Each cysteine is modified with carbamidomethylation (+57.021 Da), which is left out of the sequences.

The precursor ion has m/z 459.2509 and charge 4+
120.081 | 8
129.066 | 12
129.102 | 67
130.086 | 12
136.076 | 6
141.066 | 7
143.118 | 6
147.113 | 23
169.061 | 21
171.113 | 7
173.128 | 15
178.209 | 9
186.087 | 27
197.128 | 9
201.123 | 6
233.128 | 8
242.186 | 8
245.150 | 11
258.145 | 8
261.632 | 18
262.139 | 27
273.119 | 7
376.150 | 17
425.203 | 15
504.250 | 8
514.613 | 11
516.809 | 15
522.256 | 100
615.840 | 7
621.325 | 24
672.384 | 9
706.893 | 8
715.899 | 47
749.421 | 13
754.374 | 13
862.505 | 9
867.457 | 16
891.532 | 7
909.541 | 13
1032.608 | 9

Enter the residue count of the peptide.
Peptide length = 16 residues.

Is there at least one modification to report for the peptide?
Yes, the following: acetylation on the N-terminus and oxidation on M6.

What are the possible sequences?
(ac)-IGQSIM(ox)NGIIKVPYDK
Confidence: 99%

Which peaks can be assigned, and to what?
mz,ion
147.113,y1
262.139,y2
425.203,y3
522.256,y4
261.632,y4^2
621.325,y5
749.421,y6
862.505,y7
1032.608,y9
516.809,y9^2
129.102,y1-H2O
130.086,y1-NH3
504.250,y4-H2O
143.118,int GI-CO
171.113,int GI
173.128,int SI-CO
186.087,int GQ
197.128,int VP
201.123,int SI
242.186,int IK
273.119,int GQS
376.150,int PYD
136.076,Imm-Y

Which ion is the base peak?
That's y4 at m/z 522.256, in other words the last 4 residues (PYDK), charge 1+.

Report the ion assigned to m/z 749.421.
m/z 749.421 is labelled y6, which refers to the last 6 residues (KVPYDK), charge 1+.

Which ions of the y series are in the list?
y1, y2, y3, y4, y5, y6, y7 and y9.